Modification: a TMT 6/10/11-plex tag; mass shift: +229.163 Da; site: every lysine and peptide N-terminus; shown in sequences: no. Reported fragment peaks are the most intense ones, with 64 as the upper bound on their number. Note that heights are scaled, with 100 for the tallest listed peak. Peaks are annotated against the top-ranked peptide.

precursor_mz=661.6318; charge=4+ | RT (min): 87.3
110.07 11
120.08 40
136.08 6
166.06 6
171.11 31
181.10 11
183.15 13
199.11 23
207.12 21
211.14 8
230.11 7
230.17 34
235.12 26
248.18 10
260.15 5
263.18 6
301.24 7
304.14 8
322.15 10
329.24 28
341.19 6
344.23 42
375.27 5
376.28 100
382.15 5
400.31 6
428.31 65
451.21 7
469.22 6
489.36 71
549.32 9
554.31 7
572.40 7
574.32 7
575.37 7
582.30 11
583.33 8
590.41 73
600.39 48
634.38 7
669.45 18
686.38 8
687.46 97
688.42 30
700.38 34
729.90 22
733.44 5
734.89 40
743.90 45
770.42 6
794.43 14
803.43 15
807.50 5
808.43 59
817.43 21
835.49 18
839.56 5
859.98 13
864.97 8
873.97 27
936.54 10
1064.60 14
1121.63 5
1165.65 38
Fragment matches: 376.28 -> y1 +K; 489.36 -> y2 +I; 590.41 -> y3 +T; 687.46 -> y4 +P; 344.23 -> y4^2; 329.24 -> b1 +V; 428.31 -> b2 +V; 688.42 -> b4 +PY; 835.49 -> b5 +F; 936.54 -> b6 +T; 1064.60 -> b7 +Q; 1165.65 -> b8 +T; 700.38 -> b10^2 +PH; 743.90 -> b11^2 +S; 817.43 -> b12^2 +F; 873.97 -> b13^2 +L; 572.40 -> y3-H2O; 669.45 -> y4-H2O; 734.89 -> b11-H2O^2; 808.43 -> b12-H2O^2; 864.97 -> b13-H2O^2; 301.24 -> a1; 400.31 -> a2; 807.50 -> a5; 171.11 -> internal TP-CO; 181.10 -> internal TP-H2O; 183.15 -> internal LP-CO; 199.11 -> internal TP; 207.12 -> internal PH-CO; 211.14 -> internal LP; 230.11 -> internal TQ; 235.12 -> internal PH; 304.14 -> internal PHS-H2O; 322.15 -> internal PHS; 469.22 -> internal PHSF; 582.30 -> internal PHSFL; 110.07 -> imm(H); 120.08 -> imm(F); 136.08 -> imm(Y); 230.17 -> whole tag
Best hit: VVPYFTQTPHSFLPLPTIK (0.99)
Mods: only the fixed ones
Chemical formula: C123[13C]8H201N25[15N]2O30
Precursor error: -9.9 ppm
Share of listed intensity explained: 83%
Backbone bonds with an ion: 15 of 18
Source protein: Basement membrane-specific heparan sulfate proteoglycan core protein (HSPG2, F7DMY7)
Position in protein: 3696-3714
Species: Equus caballus
Precursor neutral mass: 2642.498 Da

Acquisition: The sample was prepared from Equus caballus. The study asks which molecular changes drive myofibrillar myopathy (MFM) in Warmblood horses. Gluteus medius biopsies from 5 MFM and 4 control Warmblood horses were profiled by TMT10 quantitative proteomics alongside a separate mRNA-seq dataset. Sample conditions: strain: Warmblood; material: gluteus medius muscle; mixed groups: myofibrillar myopathy and control horses in one TMT10 set; extract: RIPA buffer protein extract, tryptic peptides. The digestion used trypsin. The experiment used Q Exactive HF as its mass spectrometer.